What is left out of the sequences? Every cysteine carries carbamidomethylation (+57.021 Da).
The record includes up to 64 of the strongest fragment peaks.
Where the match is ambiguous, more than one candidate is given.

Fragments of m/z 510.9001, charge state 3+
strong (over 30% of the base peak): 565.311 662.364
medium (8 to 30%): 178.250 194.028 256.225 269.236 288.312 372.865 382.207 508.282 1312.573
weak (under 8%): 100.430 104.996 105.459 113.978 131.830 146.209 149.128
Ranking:
1) GSSTCSTSTPGVYAR	0.90
Chemical formula: C61H99N19O25S
Error: +0.3 ppm
Share of listed intensity explained: 55%
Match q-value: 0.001
Neutral mass: 1529.678 Da
Matched peaks: 508.28 is y4 | 565.31 is y5 | 662.36 is y6 | 382.21 is y7(2+)

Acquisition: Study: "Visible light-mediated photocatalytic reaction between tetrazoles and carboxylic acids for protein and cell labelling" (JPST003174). The digesting enzyme was trypsin. MS2 fragmentation method: HCD.